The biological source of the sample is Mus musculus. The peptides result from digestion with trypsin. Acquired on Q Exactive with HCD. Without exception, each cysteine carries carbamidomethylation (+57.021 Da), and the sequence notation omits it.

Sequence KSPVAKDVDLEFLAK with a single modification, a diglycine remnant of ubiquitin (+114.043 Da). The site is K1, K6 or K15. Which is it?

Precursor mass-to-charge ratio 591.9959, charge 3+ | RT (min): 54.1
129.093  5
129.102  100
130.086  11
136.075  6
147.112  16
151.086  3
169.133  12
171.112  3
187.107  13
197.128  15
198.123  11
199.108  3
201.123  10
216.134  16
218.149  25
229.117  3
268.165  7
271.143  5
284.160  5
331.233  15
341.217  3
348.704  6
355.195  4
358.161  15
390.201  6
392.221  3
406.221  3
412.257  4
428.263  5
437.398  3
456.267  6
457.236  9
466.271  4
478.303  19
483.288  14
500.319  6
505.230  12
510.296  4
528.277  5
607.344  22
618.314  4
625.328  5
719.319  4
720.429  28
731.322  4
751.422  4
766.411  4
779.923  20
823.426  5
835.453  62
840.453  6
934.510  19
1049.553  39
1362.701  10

The site is K6, and the peptide is written KSPVAK(+114.04)DVDLEFLAK. Ion(s) b2 at 216.134, b5 at 483.288 and y13++ at 779.923: match for K6, no match for K1. There is a fit between y6 at 720.429, y7 at 835.453 and y9 at 1049.553 and K6, and none between y6 at 720.429, y7 at 835.453 and y9 at 1049.553 and K15.

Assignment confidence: 99%
Explained peaks: y1-H2O at 129.102 | y1-NH3 at 130.086 | y1 at 147.112 | internal-PV-CO at 169.133 | internal-VA at 171.112 | internal-PV at 197.128 | b2-H2O at 198.123 | b2-NH3 at 199.108 | y2-NH3 at 201.123 | b2 at 216.134 | y2 at 218.149 | internal-DL at 229.117 | internal-PVA at 268.165 | internal-SPV at 284.160 | y3 at 331.233 | internal-SPVA at 355.195 | internal-DLE at 358.161 | internal-LEF at 390.201 | b4 at 412.257 | internal-K(+114.04)DV at 457.236 | b5-NH3 at 466.271 | y4 at 478.303 | b5 at 483.288 | internal-DLEF at 505.230 | internal-VAK(+114.04)D at 528.277 | y5 at 607.344 | internal-PVAK(+114.04)D at 625.328 | y6 at 720.429 | y13++ at 779.923 | b7-NH3 at 823.426 | y7 at 835.453 | b7 at 840.453 | y8 at 934.510 | y9 at 1049.553